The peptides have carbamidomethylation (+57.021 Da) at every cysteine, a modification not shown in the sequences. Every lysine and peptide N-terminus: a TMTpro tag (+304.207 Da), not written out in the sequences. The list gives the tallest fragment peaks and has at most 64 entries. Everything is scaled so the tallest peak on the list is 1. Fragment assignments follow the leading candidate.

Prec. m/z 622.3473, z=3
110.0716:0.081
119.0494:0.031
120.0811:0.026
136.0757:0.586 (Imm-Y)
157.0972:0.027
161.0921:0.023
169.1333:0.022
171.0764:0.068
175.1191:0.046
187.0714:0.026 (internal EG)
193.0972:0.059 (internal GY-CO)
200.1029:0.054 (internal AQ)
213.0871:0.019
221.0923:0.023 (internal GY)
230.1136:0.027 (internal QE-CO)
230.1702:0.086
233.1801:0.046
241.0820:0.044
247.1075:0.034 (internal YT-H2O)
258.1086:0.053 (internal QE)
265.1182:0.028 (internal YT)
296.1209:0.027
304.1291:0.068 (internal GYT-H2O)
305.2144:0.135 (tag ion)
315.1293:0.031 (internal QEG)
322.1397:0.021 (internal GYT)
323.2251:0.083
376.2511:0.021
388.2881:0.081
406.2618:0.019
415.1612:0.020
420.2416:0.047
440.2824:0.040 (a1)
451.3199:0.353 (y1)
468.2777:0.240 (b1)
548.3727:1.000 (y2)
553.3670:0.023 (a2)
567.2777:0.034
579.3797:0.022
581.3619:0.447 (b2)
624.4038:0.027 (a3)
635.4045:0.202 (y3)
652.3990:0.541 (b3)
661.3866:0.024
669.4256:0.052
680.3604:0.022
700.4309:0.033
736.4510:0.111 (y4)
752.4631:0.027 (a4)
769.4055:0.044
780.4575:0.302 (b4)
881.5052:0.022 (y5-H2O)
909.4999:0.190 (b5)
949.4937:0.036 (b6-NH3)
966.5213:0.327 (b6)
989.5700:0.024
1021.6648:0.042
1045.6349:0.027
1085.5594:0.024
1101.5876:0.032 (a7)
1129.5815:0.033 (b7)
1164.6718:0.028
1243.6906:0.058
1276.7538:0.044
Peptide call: YLAQEGYTSPK
Confidence: high
Modifications: only the fixed ones | Theoretical neutral mass: 1864.0228 Da | Bond coverage: 10 of 10 | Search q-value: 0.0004 | Protein match: Prolyl endopeptidase (PREP, A0A9F2NVU7) | Residues the ladder does not order: none

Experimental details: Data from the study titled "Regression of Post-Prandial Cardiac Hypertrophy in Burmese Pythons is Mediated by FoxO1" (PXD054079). Taxonomy: Python bivittatus. Recorded for this sample: material: heart ventricle tissue; mixed: pooled feeding timepoints (TMT multiplex). Digestion of the proteins employed trypsin. Instrument: Q Exactive HF-X. The software merged each recognised isotope cluster into one peak at charge 1.